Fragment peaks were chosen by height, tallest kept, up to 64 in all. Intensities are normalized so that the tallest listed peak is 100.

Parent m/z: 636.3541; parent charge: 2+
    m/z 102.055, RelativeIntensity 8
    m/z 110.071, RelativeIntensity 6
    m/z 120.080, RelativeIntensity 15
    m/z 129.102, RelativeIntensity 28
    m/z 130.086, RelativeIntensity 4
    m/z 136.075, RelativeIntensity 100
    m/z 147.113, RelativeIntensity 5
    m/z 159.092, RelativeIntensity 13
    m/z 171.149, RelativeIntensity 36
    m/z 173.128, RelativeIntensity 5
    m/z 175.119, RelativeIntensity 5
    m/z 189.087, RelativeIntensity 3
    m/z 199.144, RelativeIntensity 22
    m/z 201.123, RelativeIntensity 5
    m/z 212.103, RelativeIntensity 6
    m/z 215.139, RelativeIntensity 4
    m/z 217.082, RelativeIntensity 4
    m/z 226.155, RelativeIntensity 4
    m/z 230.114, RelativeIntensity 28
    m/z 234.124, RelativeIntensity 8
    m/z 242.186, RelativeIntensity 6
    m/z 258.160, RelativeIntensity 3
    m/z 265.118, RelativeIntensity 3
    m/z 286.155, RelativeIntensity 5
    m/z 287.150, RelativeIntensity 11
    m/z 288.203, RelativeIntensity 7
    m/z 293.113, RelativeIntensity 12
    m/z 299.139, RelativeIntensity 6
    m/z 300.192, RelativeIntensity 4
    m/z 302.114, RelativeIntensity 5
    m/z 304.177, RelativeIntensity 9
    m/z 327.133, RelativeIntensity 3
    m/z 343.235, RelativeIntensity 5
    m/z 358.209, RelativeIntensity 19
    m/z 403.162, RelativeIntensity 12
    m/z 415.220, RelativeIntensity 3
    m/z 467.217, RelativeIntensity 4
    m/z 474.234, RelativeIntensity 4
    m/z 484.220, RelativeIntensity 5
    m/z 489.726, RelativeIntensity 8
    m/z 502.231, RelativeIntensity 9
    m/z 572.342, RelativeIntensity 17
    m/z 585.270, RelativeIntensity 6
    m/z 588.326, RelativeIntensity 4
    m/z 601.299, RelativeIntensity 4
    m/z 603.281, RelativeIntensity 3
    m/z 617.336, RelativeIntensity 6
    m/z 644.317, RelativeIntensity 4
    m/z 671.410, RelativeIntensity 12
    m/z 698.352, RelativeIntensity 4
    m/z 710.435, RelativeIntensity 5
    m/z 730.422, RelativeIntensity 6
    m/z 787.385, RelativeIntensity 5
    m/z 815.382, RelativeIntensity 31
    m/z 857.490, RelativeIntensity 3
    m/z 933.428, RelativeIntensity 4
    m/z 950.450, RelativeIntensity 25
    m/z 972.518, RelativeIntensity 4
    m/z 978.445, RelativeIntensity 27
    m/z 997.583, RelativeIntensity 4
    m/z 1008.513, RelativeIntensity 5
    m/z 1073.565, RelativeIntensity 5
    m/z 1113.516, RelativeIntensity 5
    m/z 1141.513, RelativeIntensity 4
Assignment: VVTDWVTIKPN
Match confidence: 0.99
Modifications: none | Calculated monoisotopic mass: 1270.6921 Da | Mass error: +1.2 ppm | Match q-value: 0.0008 | Observed mass: 1270.694 Da | Residues the ladder does not order: T7-I8, P10-N11
Peaks accounted for: 159.092 (imm W); 171.149 (a2); 199.144 (b2); 212.103 (y2-18); 230.114 (y2); 300.192 (b3); 343.235 (internal-TIK); 358.209 (y3); 403.162 (internal-TDW); 415.220 (b4); 502.231 (internal-VTDW); 572.342 (y5); 601.299 (b5); 671.410 (y6); 857.490 (y7); 972.518 (y8); 1073.565 (y9)

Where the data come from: Sampled organism(s): Prevotella intermedia ATCC 25611 = DSM 20706. Cleavage enzyme: trypsin. Spectra were acquired on Orbitrap Fusion Lumos.